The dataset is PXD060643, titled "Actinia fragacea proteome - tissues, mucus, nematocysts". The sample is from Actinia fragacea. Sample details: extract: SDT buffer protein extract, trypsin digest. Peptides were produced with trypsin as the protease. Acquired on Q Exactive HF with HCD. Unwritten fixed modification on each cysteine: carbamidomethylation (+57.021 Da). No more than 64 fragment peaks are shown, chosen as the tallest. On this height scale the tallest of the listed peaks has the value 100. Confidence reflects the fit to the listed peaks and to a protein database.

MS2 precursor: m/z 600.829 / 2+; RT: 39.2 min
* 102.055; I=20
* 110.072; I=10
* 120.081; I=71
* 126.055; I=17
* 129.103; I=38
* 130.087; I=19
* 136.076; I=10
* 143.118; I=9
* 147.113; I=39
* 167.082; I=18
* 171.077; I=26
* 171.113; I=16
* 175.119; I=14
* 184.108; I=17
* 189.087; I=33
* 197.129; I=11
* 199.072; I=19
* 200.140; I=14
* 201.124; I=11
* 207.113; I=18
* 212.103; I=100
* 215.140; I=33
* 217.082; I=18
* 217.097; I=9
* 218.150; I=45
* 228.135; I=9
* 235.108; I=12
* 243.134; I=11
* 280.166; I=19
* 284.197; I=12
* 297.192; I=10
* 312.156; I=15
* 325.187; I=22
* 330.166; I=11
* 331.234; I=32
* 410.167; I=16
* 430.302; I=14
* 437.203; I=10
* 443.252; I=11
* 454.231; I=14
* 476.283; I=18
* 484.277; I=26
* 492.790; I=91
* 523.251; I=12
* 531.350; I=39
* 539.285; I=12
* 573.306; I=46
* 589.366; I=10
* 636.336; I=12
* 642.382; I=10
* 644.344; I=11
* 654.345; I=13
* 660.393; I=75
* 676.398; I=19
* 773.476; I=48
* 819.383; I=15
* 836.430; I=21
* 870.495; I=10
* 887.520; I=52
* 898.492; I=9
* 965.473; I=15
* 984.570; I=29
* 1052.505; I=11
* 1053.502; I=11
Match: ESPNIETVIAK
Confidence in the match: very high, 99%
Modifications: none
Formula: C52H89N13O19
From protein: Alpha-adducin-like (LOC116291292, A0A6P8HNR1)
Observed mass: 1199.643 Da
Order taken from the database: E1-S2
Labelled peaks: 147.113 (y1); 218.150 (y2); 331.234 (y3); 430.302 (y4); 531.350 (y5); 660.393 (y6); 773.476 (y7); 887.520 (y8); 984.570 (y9); 492.790 (y9²⁺); 217.082 (b2); 129.103 (y1-H2O); 130.087 (y1-NH3); 200.140 (y2-H2O); 201.124 (y2-NH3); 642.382 (y6-H2O); 870.495 (y8-NH3); 484.277 (y9-NH3²⁺); 199.072 (b2-H2O); 410.167 (b4-H2O); 523.251 (b5-H2O); 102.055 (a1); 189.087 (a2); 184.108 (int. PN-CO); 212.103 (int. PN); 215.140 (int. IE-CO); 228.135 (int. NI); 243.134 (int. IE); 284.197 (int. VIA); 312.156 (int. ETV-H2O); 325.187 (int. PNI); 330.166 (int. ETV); 443.252 (int. IETV); 454.231 (int. PNIE); 654.345 (int. PNIETV)